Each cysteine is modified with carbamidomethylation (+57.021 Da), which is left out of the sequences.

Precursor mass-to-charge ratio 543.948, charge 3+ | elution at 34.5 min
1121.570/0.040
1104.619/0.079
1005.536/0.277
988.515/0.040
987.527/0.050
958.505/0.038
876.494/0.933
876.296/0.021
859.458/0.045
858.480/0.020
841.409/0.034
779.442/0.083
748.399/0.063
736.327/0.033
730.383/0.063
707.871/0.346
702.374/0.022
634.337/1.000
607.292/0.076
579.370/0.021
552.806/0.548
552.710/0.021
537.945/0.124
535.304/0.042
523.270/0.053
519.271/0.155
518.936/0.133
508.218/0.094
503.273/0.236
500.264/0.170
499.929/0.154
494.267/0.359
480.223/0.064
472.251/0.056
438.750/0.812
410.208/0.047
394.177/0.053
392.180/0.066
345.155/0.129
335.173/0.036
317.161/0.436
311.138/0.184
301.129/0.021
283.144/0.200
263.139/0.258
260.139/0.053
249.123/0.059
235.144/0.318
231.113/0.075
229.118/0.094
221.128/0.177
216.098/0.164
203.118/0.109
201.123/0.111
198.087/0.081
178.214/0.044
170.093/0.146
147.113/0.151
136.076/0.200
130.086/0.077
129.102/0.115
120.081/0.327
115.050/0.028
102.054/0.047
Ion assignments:
147.113	y1
779.442	y6
876.494	y7
438.750	y7²⁺
1005.536	y8
503.273	y8²⁺
552.806	y9²⁺
634.337	y10²⁺
707.871	y11²⁺
472.251	y11³⁺
115.050	b2
216.098	b3
129.102	y1-H2O
130.086	y1-NH3
858.480	y7-H2O
987.527	y8-H2O
988.515	y8-NH3
494.267	y8-H2O²⁺
198.087	b3-H2O
345.155	b4-H2O
508.218	b5-H2O
607.292	b6-H2O
736.327	b7-H2O
537.945	parent-H2O³⁺
201.123	int VE-CO
221.128	int TF-CO
229.118	int VE
231.113	int TF-H2O
235.144	int YV-CO
249.123	int TF
263.139	int YV
283.144	int FY-CO
311.138	int FY
392.180	int YVE
410.208	int FYV
730.383	int PAERYI
102.054	immonium E
120.081	immonium F
136.076	immonium Y
Peptide call: GGTFYVEPAERYIK - firm
Modifications: none
Formula: C76H112N18O22
Monoisotopic mass: 1628.8199 Da
Bond coverage: 8 of 13
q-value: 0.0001
Residues whose order the peaks leave open: A9-I13

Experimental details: Fragmentation: HCD; instrument: Orbitrap Fusion ETD. Sample: chemically synthesised peptides.